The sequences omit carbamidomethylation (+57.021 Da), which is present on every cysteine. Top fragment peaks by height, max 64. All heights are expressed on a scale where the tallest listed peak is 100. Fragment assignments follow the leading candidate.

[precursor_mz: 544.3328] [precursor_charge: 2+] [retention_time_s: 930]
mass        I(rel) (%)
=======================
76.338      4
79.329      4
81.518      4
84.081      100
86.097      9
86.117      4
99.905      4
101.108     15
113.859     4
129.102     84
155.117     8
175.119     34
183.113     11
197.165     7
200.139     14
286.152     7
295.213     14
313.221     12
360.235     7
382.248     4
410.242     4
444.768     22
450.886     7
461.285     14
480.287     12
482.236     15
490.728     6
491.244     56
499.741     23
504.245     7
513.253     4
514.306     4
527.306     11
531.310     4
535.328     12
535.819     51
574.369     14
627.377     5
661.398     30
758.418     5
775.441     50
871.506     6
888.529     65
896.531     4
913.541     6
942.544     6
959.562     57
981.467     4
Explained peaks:
ion	m/z
y1 +R	175.119
y3 +GK	360.235
y4 +T	461.285
y5 +L	574.369
y6 +S	661.398
y7 +N	775.441
y8 +L	888.529
y8^2	444.768
y9 +A	959.562
y9^2	480.287
b2 +KA	200.139
b3 +L	313.221
b5 +NS	514.306
b6 +L	627.377
b9 +TGK	913.541
y7-NH3	758.418
y8-NH3	871.506
y9-NH3	942.544
b2-NH3	183.113
b3-H2O	295.213
b4-NH3	410.242
b9-NH3	896.531
a1	101.108
precursor-H2O^2	535.328
precursor-NH3^2	535.819
immonium K-NH3	84.081
immonium L/I	86.097
Match: KALNSLTGKR (confidence 99%)
Monoisotopic mass: 1086.6509 Da
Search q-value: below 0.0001
Neutral mass: 1086.651 Da
Order not fixed by the main ion series: G8-K9

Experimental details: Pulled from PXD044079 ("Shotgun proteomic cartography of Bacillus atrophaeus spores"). Sample source (organism): Bacillus atrophaeus ATCC 9372. Sample details: strain: ATCC 9372; material: spores; extract: SDS-PAGE single band, trypsin digest. Proteins were subjected to digestion with trypsin. MS/MS acquired on Q Exactive HF.